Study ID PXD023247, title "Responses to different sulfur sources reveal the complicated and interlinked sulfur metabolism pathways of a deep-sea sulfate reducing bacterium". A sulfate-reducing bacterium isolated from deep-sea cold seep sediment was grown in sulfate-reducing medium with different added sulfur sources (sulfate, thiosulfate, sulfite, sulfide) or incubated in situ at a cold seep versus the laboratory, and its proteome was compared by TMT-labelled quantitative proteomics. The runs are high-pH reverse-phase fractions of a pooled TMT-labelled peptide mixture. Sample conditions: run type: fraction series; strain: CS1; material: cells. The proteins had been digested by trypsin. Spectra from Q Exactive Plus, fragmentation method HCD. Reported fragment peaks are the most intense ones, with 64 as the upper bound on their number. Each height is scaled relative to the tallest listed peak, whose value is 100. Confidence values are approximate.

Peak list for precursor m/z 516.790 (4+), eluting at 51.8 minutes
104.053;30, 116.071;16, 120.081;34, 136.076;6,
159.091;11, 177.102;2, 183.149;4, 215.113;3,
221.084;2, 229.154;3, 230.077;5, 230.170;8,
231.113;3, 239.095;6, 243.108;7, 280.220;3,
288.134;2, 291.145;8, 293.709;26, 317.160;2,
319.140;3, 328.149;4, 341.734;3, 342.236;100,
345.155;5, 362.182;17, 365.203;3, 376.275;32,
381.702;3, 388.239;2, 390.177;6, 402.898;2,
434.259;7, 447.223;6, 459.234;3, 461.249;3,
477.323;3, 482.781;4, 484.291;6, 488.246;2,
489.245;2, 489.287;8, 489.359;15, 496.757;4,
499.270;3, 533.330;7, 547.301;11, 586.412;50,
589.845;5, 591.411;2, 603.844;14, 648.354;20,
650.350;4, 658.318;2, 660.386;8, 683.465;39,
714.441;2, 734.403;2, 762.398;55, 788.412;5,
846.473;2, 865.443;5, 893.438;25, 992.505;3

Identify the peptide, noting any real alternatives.
[+229.1629]-GFVDNMVAGGGFPPIK[+229.1629]
Confidence: confident

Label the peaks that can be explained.
104.053 → Imm-M
120.081 → Imm-F
230.077 → int. DN
230.170 → tag ion
243.108 → int. AGGG
293.709 → y_3^2+
319.140 → int. GGGF
342.236 → y_4^2+
376.275 → y_1
434.259 → b_2
489.359 → y_2
533.330 → b_3
586.412 → y_3
648.354 → b_4
683.465 → y_4
734.403 → a_5
762.398 → b_5
865.443 → a_6
893.438 → b_6
992.505 → b_7

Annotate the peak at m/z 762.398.
m/z 762.398, ion b_5, the first 5 residues (GFVDN), charge 1+.